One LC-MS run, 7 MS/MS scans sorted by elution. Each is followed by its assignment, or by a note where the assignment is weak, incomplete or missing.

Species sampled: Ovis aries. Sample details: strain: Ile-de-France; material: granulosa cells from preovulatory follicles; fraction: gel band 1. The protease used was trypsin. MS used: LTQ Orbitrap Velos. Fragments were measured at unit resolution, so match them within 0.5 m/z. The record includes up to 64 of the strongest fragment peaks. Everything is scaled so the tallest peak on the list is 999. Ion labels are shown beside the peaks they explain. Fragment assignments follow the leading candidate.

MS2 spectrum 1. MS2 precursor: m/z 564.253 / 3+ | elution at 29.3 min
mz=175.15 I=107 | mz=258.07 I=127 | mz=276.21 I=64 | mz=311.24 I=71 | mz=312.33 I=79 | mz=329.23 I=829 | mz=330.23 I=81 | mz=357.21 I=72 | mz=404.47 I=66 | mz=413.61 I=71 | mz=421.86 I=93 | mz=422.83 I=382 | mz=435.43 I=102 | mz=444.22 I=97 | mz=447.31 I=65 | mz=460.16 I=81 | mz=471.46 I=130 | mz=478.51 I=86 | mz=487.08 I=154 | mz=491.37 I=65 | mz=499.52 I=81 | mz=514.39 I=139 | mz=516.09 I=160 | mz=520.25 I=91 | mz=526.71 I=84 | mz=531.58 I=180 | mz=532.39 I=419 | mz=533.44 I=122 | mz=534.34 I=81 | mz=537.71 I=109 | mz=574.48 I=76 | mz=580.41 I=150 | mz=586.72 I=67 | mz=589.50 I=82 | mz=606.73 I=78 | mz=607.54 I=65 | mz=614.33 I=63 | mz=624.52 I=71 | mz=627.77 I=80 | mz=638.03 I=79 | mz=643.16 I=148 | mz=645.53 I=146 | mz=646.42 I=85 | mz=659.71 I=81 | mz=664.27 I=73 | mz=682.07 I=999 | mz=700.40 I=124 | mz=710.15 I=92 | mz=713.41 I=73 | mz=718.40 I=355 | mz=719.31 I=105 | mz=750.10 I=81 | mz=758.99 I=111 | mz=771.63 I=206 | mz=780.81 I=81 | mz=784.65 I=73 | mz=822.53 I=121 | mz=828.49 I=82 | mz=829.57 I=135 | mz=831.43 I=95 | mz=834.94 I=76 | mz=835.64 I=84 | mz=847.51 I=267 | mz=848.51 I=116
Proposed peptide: not identified

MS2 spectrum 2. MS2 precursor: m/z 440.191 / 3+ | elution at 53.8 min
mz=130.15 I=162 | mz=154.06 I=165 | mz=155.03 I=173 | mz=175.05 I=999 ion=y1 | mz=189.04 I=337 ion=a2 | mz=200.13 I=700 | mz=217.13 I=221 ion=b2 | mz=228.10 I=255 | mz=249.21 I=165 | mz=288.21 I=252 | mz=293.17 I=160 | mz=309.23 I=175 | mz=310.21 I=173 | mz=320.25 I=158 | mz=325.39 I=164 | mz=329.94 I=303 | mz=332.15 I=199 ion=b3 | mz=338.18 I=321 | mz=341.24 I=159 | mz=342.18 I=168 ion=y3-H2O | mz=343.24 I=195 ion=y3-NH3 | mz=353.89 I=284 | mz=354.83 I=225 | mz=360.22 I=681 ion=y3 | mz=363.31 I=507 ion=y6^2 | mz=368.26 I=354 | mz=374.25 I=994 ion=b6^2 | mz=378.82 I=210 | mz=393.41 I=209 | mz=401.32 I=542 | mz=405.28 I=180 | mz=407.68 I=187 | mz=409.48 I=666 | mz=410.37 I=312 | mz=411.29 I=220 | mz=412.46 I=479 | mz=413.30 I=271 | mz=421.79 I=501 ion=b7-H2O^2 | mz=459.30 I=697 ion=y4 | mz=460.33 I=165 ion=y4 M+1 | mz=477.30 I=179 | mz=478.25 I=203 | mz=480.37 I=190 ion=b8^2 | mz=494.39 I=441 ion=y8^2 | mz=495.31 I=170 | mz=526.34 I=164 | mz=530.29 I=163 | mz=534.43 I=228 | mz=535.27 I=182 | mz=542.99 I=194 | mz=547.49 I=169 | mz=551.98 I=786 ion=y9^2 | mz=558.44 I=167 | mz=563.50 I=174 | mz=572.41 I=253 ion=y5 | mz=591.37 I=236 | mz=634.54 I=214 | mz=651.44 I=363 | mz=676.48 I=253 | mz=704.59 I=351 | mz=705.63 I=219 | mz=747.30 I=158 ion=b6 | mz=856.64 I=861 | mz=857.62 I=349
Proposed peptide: SEDYVDIVQGR plus a calcium ion in place of two protons (+37.947 Da), site not determined
How sure: 0.90

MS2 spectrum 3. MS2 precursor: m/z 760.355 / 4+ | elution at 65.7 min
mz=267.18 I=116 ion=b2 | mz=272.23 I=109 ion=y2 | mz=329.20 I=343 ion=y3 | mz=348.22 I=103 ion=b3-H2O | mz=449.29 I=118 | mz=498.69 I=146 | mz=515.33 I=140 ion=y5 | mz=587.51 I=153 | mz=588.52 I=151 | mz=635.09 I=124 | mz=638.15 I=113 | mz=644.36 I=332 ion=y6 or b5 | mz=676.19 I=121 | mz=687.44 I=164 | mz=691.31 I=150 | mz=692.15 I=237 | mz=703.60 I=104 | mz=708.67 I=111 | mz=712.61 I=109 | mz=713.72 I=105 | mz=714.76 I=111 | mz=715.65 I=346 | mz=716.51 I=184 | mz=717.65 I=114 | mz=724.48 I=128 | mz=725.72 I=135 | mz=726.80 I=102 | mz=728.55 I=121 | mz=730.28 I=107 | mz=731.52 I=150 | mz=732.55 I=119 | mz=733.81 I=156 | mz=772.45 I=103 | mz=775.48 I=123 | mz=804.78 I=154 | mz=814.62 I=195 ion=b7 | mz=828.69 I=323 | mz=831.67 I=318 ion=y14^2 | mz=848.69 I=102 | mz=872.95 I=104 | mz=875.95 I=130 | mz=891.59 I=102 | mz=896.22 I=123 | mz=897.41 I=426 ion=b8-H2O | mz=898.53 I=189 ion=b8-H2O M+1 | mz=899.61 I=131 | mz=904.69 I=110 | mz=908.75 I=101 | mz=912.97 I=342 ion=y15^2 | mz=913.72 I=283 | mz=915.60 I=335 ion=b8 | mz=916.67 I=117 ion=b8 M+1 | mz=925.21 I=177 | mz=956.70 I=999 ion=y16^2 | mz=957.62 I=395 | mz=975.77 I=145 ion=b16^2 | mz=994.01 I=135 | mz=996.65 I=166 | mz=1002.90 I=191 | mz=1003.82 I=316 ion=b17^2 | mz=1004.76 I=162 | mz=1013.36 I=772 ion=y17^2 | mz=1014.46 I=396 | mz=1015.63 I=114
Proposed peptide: HEVYDIGTVLSYNC[Propionamide]HFGYKPEADGPR
How sure: 0.70

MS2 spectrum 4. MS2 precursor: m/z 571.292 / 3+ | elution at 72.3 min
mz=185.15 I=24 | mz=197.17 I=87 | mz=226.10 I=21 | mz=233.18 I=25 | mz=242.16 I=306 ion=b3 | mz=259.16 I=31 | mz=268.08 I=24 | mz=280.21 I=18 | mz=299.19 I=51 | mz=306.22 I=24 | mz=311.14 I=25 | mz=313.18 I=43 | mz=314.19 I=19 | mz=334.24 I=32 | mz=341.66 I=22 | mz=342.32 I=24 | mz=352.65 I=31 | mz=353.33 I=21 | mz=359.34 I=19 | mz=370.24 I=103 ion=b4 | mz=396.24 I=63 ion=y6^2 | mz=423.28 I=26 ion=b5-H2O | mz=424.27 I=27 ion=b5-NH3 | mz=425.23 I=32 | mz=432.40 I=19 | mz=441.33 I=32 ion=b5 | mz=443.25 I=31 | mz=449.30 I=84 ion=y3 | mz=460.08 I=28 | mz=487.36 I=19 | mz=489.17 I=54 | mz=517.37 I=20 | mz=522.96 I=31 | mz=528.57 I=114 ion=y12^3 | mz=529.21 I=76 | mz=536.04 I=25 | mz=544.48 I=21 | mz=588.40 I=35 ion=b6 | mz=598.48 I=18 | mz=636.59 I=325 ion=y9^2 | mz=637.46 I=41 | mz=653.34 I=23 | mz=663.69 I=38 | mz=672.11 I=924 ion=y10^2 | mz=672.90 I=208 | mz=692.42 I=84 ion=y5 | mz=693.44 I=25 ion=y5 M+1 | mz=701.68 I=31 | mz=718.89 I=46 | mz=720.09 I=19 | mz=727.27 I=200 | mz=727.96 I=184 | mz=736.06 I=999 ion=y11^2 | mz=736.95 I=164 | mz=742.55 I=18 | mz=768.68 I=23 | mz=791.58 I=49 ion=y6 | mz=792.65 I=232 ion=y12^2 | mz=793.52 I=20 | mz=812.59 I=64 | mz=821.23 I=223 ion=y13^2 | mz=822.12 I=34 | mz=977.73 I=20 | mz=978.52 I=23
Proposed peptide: AGLQAFFWVQDC[Propionamide]KK
How sure: 0.75

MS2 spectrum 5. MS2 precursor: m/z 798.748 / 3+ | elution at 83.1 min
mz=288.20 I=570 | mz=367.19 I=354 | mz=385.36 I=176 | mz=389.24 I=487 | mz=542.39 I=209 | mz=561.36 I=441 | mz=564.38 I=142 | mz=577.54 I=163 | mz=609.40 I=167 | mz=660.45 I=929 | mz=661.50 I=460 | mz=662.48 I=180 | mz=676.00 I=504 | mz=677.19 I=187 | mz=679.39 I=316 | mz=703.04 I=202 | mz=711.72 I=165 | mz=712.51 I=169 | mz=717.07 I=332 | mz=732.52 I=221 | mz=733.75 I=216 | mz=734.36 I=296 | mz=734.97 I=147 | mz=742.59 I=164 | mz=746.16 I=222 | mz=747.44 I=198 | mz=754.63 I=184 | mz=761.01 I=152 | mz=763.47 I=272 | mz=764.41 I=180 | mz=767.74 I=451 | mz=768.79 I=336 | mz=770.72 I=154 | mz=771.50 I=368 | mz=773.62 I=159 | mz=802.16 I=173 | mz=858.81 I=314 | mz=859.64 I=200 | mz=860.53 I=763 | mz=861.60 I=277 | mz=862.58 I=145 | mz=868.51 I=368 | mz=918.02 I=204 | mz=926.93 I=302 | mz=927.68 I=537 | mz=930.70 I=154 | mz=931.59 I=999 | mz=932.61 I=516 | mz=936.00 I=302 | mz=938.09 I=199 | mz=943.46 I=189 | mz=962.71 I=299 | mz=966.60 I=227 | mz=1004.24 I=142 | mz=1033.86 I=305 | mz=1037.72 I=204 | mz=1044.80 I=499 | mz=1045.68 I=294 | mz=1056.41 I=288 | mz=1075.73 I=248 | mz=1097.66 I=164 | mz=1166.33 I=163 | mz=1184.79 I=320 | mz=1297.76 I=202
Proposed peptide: unknown

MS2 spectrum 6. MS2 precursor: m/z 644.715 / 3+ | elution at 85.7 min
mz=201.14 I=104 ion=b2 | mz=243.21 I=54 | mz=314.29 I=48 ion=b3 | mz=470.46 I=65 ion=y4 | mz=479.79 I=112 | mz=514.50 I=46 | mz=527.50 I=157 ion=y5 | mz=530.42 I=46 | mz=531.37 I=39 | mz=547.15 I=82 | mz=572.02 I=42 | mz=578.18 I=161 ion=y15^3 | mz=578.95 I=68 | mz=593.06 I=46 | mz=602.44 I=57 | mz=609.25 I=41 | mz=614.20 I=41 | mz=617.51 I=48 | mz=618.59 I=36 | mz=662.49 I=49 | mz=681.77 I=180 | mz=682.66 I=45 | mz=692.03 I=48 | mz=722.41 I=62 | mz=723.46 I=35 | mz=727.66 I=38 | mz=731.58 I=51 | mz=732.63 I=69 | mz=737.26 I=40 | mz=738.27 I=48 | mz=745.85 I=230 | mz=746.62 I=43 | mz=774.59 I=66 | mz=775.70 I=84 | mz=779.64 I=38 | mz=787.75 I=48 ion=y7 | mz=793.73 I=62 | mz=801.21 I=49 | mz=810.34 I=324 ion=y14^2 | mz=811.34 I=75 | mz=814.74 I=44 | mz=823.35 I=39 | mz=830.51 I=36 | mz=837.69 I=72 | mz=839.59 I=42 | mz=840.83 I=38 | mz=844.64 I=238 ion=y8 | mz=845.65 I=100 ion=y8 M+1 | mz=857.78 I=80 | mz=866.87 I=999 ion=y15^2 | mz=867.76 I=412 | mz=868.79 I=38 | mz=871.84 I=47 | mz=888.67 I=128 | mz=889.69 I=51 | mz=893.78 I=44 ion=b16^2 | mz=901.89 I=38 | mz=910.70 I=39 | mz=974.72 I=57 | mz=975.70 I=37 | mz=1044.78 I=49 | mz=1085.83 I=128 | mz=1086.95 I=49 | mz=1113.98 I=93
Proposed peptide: TVIEKPVWLGFLGPIIK, carrying a sodium ion in place of a proton (+21.982 Da) at an undetermined site
How sure: 0.90

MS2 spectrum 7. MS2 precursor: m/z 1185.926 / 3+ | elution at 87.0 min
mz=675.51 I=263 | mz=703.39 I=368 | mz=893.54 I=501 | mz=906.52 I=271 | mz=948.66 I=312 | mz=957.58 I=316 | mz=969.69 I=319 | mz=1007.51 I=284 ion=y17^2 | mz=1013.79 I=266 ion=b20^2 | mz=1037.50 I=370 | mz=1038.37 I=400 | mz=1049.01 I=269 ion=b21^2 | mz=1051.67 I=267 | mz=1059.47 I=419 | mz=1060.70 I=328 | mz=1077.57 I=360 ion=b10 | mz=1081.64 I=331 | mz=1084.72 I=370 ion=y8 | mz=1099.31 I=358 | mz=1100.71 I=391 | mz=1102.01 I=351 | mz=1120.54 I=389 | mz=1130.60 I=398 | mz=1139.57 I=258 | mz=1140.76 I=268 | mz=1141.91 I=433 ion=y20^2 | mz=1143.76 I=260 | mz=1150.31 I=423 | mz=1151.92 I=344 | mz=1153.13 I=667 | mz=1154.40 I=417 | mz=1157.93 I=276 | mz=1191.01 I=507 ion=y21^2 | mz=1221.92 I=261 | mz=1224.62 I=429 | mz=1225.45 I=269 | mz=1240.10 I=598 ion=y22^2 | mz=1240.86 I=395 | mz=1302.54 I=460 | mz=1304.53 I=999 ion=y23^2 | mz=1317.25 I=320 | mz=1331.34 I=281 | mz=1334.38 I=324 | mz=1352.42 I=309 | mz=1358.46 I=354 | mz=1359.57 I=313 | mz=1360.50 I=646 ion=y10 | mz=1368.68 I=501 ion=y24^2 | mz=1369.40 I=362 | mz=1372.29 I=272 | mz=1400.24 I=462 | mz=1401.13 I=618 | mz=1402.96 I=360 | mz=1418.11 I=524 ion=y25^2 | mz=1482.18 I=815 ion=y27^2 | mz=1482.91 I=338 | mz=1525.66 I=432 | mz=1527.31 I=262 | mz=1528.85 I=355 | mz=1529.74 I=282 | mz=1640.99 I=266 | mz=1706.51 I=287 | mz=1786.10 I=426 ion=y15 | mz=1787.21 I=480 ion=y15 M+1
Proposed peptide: EC[Carbamidomethyl]VGFGAVQEVPVGLVQ[Deamidated]PASAVLYDYYNPERK
How sure: 0.80